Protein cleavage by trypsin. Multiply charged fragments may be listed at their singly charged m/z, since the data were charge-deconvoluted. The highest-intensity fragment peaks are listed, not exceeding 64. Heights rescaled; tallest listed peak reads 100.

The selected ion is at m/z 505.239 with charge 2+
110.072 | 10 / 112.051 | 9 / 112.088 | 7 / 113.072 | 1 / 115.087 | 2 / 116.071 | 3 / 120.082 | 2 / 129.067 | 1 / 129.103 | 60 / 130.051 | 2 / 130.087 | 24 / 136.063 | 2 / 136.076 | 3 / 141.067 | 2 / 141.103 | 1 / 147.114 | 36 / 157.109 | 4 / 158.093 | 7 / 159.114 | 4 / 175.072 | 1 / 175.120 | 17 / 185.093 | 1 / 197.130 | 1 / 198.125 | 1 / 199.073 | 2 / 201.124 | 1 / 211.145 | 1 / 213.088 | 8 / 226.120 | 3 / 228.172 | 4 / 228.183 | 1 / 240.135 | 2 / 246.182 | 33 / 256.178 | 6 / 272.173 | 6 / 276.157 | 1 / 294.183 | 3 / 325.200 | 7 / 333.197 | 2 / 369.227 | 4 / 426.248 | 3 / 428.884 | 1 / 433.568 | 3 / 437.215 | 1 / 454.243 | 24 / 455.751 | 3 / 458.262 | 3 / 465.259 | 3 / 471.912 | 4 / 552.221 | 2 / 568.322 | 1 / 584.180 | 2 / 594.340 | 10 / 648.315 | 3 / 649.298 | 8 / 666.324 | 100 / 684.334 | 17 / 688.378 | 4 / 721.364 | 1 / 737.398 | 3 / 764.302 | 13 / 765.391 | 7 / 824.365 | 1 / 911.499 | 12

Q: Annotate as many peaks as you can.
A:
147.11 → y1
246.18 → y2
458.26 → y4
256.18 → b2
552.22 → b4
764.30 → b6
129.10 → y1-18
130.09 → y1-17
228.17 → y2-18
325.20 → b3-98
454.24 → b4-98
666.32 → b6-98
765.39 → b7-98
228.18 → a2
185.09 → internal-PD-28
213.09 → internal-PD
112.09 → imm. R-17

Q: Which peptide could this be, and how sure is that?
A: RVS[+79.9663]EPDVK
Probability: 0.99
Next best: none in contention

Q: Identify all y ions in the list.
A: y1, y2 and y4.

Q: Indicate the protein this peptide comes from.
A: Uncharacterized protein (A0A913YIZ9), residues 2415 to 2422; number of other genes with the same peptide: 1.